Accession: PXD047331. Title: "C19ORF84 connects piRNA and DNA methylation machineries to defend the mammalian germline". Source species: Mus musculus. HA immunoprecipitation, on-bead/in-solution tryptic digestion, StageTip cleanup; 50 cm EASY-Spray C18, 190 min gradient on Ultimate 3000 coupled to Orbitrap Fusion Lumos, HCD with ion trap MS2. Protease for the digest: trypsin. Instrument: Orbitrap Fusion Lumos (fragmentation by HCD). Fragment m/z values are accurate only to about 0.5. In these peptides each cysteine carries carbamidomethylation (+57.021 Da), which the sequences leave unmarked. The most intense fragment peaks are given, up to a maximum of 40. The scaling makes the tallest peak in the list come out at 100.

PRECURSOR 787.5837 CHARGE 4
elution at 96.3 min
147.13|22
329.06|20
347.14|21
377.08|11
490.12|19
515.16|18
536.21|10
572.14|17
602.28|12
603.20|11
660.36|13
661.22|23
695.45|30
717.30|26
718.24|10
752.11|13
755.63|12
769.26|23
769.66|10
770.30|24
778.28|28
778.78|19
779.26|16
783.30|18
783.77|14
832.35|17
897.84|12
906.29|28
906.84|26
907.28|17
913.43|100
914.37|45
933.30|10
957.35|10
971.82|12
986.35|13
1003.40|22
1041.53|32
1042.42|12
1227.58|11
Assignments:
| m/z | ion |
|---|---|
| 147.13 | y1 |
| 377.08 | y3 |
| 490.12 | y4 |
| 660.36 | y6 |
| 717.30 | y7 |
| 718.24 | y7 13C |
| 832.35 | y8 |
| 897.84 | b14-NH3²⁺ or b14-H2O²⁺ |
| 906.29 | b14²⁺ |
| 933.30 | b7 |
| 986.35 | y18²⁺ or y10-NH3 |
| 1003.40 | y10 |
| 1041.53 | y19-H2O²⁺ |
ID: M[+15.9949]NHLEYEDQYKDDNFGEGNDGGILDDK
How sure: strong
Calculated mass: 3146.3047 Da
Precursor mass error: +0.3 ppm
Explained intensity: 29%
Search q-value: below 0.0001
Protein match: Double-strand-break repair protein rad21 homolog (Rad21, Q61550)
Residues: 206-232
Organism: Mus musculus
Residues whose order the peaks leave open: M1-E7, D8-N14, F15-E17, G18-N19, G22-I23